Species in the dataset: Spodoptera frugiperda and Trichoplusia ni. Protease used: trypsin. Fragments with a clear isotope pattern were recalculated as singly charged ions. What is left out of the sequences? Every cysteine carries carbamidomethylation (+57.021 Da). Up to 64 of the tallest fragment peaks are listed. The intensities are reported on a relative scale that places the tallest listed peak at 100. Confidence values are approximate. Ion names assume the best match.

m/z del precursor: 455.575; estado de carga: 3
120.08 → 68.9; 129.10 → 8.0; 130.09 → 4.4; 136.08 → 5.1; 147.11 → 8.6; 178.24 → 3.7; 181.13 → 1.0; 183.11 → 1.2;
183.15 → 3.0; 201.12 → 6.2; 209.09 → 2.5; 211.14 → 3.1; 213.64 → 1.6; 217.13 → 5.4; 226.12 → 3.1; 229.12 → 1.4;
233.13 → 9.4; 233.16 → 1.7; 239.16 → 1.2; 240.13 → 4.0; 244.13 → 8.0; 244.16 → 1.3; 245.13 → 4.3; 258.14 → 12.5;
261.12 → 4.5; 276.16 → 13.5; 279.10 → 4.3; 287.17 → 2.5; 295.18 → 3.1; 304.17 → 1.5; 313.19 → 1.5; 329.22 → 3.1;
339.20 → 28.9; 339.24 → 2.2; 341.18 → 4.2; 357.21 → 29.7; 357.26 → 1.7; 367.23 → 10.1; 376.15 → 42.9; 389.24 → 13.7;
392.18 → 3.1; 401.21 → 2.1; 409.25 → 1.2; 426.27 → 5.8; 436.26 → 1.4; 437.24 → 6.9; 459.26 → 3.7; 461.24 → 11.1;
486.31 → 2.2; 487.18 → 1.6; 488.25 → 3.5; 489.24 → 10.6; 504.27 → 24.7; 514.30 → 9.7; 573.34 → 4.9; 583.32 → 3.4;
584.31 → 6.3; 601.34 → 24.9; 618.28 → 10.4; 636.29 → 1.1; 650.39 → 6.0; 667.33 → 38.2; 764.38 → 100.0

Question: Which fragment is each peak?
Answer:
ion	m/z
y1	147.11
y2	276.16
y3	389.24
y4	504.27
y5	667.33
y6	764.38
b2	244.13
b3	357.21
b5	601.34
y1-H2O	129.10
y1-NH3	130.09
y2-H2O	258.14
b2-H2O	226.12
b3-H2O	339.20
b4-H2O	436.26
b4-NH3	437.24
b5-H2O	583.32
b5-NH3	584.31
b6-NH3(2+)	341.18
a3	329.22
LP-CO internal	183.15
DI-CO internal	201.12
LP internal	211.14
PF-CO internal	217.13
DI internal	229.12
PY-CO internal	233.13
PF internal	245.13
PY internal	261.12
YD internal	279.10
KLP internal	339.24
PYD internal	376.15
YDI internal	392.18
PYDI internal	489.24
PYDIE internal	618.28
imm. F	120.08
imm. Y	136.08

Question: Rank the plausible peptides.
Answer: DKLPFPYDIEK
Probability correct: 99%